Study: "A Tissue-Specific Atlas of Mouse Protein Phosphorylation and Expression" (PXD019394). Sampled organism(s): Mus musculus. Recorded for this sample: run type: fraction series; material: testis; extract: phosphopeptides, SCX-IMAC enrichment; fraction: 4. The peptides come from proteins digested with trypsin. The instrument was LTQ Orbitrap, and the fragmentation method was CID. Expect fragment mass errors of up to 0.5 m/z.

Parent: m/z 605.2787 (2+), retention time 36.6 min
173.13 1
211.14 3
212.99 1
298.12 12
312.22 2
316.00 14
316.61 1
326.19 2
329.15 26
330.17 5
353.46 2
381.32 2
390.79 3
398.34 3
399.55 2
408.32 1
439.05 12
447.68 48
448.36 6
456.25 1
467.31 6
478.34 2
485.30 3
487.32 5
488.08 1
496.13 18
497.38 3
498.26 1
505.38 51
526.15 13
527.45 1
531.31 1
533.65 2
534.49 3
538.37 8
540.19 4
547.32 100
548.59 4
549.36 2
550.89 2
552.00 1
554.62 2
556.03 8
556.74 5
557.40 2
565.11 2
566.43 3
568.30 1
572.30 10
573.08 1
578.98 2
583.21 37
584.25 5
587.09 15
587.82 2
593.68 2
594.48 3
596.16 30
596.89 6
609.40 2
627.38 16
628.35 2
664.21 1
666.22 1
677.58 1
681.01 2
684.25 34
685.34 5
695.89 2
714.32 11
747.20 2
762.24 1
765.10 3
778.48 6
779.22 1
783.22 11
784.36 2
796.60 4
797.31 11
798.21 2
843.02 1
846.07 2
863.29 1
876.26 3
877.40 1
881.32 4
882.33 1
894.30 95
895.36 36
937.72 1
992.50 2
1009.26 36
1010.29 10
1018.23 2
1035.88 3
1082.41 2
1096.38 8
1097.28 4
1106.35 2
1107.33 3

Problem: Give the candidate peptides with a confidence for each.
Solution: ISDPLTSS(ph)PGR, 99%

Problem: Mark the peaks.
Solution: 298.12 b(3)-18; 316.00 b(3); 329.15 y(3); 447.68 y(8)^2; 485.30 y(5)-98; 496.13 y(4); 505.38 y(9)^2; 526.15 b(5); 565.11 y(5)-18; 583.21 y(5); 584.25 y(5) 13C; 596.16 precursor-18^2; 627.38 b(6); 628.35 b(6) 13C; 684.25 y(6); 685.34 y(6) 13C; 714.32 b(7); 783.22 b(8)-98; 784.36 b(8)-98 13C; 797.31 y(7); 798.21 y(7) 13C; 876.26 y(8)-18; 881.32 b(8); 882.33 b(8) 13C; 894.30 y(8); 895.36 y(8) 13C; 1009.26 y(9); 1010.29 y(9) 13C; 1096.38 y(10); 1097.28 y(10) 13C